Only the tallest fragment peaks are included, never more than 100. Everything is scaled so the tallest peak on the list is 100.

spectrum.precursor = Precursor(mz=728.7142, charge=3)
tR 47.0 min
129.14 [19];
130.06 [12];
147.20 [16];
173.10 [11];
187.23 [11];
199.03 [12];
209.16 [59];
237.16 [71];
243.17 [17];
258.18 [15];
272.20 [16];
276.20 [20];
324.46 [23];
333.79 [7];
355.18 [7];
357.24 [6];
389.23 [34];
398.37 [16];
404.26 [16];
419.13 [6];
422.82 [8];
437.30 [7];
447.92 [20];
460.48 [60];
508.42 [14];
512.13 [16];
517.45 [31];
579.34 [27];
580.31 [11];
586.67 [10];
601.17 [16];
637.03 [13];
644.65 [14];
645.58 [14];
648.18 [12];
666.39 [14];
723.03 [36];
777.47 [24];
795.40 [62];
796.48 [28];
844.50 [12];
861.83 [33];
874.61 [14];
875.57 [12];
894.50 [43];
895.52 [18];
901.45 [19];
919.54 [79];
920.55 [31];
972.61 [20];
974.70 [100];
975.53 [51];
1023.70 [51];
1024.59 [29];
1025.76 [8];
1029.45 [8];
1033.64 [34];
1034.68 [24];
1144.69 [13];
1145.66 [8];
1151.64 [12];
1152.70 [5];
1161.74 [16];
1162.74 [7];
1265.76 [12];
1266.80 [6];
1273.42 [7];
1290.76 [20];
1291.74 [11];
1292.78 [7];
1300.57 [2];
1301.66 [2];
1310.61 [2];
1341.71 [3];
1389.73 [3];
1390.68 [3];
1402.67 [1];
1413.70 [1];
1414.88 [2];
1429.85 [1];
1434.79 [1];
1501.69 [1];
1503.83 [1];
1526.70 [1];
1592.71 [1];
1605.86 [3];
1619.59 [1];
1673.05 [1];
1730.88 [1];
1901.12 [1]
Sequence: HVSIAASEVEQNPASFLKEK
Chance of being right: 0.99
Mods: none | Formula: C96H154N26O32 | Mass error: -0.7 ppm | Backbone bonds with an ion: 14 of 19 | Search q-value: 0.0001 | From protein: Metabotropic glycine receptor (Gpr158, Q8C419) | Protein's organism: Mus musculus
Peak assignments:
mz,ion
129.14,y1-H2O
147.20,y1
209.16,a2
237.16,b2
258.18,y2-H2O
276.20,y2
333.79,b7^2+
398.37,b8^2+
404.26,y3
419.13,b4-H2O
437.30,b4
447.92,b9^2+
460.48,y8^2+
508.42,b5
512.13,b10^2+
517.45,y4
579.34,b6
580.31,b6 isotope
637.03,y11-H2O^2+ or b18^3+
666.39,b7
723.03,p-H2O^3+
777.47,b8-H2O
795.40,b8
796.48,b8 isotope
874.61,y16^2+
894.50,b9
895.52,b9 isotope
919.54,y8
920.55,y8 isotope
974.70,y18^2+
1023.70,b10 or y19^2+
1033.64,y9
1034.68,y9 isotope
1144.69,y10-NH3
1145.66,y10-NH3 isotope
1151.64,b11
1152.70,b11 isotope
1161.74,y10
1162.74,y10 isotope
1265.76,b12
1266.80,b12 isotope
1290.76,y11
1291.74,y11 isotope
1389.73,y12
1390.68,y12 isotope
1605.86,y14

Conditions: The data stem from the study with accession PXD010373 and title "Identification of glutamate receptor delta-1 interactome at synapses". The sample was taken from Mus musculus. Sample conditions: strain: Swiss; material: brain synaptic membrane fraction; time: postnatal day 15; extract: immunoprecipitation, on-bead tryptic digest. Proteolytic enzyme: trypsin. Instrument: Orbitrap Fusion Lumos; fragmentation: HCD. Low-resolution MS/MS; allow 0.5 m/z on fragment masses.